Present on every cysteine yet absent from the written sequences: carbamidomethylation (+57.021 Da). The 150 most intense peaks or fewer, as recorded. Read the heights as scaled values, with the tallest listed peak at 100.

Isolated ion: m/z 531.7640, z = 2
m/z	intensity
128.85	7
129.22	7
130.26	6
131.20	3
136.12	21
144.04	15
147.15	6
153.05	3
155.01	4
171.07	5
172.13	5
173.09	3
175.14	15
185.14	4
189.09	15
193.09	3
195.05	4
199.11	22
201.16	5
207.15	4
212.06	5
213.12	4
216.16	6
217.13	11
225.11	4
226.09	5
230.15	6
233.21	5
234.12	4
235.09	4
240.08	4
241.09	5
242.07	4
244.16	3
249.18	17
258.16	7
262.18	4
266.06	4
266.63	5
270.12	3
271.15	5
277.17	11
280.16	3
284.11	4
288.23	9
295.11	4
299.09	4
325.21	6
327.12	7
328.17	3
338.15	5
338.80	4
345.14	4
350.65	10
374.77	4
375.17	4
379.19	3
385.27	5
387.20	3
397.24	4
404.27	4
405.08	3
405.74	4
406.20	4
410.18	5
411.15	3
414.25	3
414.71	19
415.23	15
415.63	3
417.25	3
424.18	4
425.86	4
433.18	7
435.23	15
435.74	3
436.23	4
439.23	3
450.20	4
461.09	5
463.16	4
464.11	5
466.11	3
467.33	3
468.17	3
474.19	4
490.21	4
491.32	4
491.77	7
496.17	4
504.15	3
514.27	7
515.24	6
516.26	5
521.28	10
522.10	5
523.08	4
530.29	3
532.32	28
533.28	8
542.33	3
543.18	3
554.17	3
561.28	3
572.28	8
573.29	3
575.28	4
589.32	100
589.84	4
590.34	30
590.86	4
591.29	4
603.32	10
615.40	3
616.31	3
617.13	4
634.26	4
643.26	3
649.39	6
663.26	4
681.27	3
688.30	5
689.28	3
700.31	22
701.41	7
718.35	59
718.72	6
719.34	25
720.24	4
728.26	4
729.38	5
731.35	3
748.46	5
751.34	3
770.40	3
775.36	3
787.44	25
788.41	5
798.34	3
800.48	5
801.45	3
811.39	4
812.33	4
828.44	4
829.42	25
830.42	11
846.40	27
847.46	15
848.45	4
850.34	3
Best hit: DTQEGPFLR
Match confidence: 99%
Calculated mass: 1061.5142 Da | Bond coverage: 6 of 8 | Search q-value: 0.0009 | From protein: AMP-dependent synthetase and ligase (Tery_2109, Q113H9) | Protein positions: 426-434 | Taxon: Trichodesmium erythraeum | Residues whose order the peaks leave open: D1-T2, G5-P6
Annotated peaks: 175.14 y1, 288.23 y2, 435.23 y3, 589.32 y5, 718.35 y6, 846.40 y7, 217.13 b2, 345.14 b3, 775.36 b7, 700.31 y6-H2O, 828.44 y7-H2O, 829.42 y7-NH3, 414.71 y7-H2O++, 199.11 b2-H2O, 327.12 b3-H2O, 189.09 a2, 830.42 y7-NH3 M+1, 847.46 y7 M+1

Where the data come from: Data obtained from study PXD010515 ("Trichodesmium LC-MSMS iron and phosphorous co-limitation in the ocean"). Species sampled: Trichodesmium erythraeum IMS101. Conditions of this sample: strain: IMS101. Enzymatic digestion was performed using trypsin. Run on Orbitrap Fusion. Low-resolution MS/MS; allow 0.5 m/z on fragment masses.